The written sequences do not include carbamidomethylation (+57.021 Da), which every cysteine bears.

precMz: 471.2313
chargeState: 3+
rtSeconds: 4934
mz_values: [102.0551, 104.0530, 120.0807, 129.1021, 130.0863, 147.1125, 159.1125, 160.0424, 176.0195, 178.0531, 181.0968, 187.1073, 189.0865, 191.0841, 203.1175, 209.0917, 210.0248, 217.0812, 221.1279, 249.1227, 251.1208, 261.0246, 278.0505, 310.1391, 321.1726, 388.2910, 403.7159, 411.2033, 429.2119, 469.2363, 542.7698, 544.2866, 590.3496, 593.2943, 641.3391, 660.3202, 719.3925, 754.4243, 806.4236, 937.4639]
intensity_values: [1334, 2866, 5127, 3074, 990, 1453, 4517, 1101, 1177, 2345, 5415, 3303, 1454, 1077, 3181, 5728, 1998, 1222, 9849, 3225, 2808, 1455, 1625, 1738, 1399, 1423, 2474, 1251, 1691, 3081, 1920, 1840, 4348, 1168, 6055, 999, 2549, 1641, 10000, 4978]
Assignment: EPTFMSESDKLK (99%)
Precursor error: +1.4 ppm; Explained intensity: 61%; Cleavages seen: 8 of 11; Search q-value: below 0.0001; Taxon: Drosophila melanogaster; Measured neutral mass: 1410.672 Da; Order not fixed by the main ion series: E1-P2, S8-D9, K10-L11
Ions assigned:
y7	806.4236
int TF-CO	221.1279
b2-H2O	209.0917
imm. F	120.0807
y8	937.4639
y5	590.3496
int TF	249.1227
y8^2+	469.2363
y1-H2O	129.1021
imm. M	104.0530
y6	719.3925
y7^2+	403.7159
y9^2+	542.7698
b3-H2O	310.1391
int SE-CO	189.0865
y1	147.1125
y3	388.2910
a1	102.0551
int SE	217.0812
y10^2+	593.2943
y1-NH3	130.0863

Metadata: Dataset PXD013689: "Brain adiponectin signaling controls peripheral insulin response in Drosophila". This sample is of Drosophila melanogaster origin. Sample details: material: whole larvae lysate; extract: anti-Myc immunoprecipitation. The proteins had been digested by trypsin. What were the spectra measured on? Q Exactive.